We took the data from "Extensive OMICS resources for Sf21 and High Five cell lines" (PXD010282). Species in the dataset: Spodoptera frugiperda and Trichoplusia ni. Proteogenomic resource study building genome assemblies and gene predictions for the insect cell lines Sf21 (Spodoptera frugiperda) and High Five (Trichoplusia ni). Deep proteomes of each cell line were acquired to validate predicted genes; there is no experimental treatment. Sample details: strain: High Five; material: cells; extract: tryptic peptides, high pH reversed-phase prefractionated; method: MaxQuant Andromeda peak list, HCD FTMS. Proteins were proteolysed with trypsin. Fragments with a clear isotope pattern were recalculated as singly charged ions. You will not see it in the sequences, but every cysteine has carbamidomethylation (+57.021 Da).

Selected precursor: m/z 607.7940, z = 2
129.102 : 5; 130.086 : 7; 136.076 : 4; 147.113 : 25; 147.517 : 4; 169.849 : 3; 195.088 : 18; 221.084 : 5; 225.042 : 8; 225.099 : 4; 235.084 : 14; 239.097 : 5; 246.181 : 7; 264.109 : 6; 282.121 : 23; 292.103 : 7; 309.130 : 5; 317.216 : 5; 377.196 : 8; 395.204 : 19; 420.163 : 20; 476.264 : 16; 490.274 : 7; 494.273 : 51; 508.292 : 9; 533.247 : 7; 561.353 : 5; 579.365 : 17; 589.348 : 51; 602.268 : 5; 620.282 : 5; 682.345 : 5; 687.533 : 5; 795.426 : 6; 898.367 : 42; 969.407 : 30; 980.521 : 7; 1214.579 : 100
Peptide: HN[-17.0265]GQLSYDAVK
Reliability: 0.70
Observed mass: 1213.573 Da
Peaks accounted for: 129.102 = y1-H2O+ | 130.086 = y1-NH3+ | 136.076 = imm Y | 147.113 = y1+ | 235.084 = b2+ | 246.181 = y2+ | 264.109 = a3+ | 292.103 = b3+ | 317.216 = y3+ | 420.163 = b4+ | 533.247 = b5+ | 602.268 = b6-H2O+ | 620.282 = b6+ | 682.345 = y6+ | 795.426 = y7+ | 898.367 = b8+ | 969.407 = b9+ | 980.521 = y9+ | 1214.579 = parent+